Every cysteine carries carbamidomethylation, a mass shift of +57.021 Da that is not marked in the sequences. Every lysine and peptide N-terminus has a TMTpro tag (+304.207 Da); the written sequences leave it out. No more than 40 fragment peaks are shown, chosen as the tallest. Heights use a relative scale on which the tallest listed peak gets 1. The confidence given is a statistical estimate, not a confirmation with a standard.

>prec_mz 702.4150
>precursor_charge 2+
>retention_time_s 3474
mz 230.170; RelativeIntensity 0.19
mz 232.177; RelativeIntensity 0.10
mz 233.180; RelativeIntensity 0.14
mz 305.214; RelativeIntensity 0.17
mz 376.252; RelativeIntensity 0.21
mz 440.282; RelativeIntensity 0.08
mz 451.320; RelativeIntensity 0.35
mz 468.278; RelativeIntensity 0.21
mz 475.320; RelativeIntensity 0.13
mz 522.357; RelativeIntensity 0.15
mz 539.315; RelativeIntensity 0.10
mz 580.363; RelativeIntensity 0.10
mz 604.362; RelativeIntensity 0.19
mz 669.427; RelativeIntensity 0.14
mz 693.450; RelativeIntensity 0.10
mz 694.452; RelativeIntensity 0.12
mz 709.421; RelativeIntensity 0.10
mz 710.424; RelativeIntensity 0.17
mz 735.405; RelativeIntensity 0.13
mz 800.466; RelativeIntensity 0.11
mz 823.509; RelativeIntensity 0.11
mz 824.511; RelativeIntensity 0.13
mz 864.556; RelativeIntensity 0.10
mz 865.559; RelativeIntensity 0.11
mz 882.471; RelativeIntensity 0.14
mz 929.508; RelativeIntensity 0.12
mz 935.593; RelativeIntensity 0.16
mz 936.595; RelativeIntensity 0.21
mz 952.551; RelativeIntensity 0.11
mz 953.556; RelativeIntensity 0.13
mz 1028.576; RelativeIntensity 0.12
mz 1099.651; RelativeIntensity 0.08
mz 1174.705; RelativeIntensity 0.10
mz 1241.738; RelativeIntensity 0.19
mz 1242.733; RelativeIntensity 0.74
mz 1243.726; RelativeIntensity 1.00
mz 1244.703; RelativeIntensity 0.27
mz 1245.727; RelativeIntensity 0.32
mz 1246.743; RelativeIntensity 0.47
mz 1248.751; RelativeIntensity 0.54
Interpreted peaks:
* 451.320 = y1 +K
* 522.357 = y2 +A
* 669.427 = y3 +F
* 800.466 = y4 +M
* 929.508 = y5 +E
* 1028.576 = y6 +V
* 376.252 = b1 +A
* 475.320 = b2 +V
* 604.362 = b3 +E
* 735.405 = b4 +M
* 882.471 = b5 +F
* 305.214 = whole tag
Proposed sequence: AVEMFAK, probability 99%
PTMs: only the fixed ones
Calculated mass: 1402.8140 Da
Error: +1.1 ppm
Explained intensity: 24%
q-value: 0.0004
Taxon: Mus musculus
Residues whose order the peaks leave open: none

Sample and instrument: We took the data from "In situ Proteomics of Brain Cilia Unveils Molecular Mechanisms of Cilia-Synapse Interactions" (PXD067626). The sample was taken from Mus musculus. Digestion was done with trypsin. Tandem mass spectra were obtained by HCD.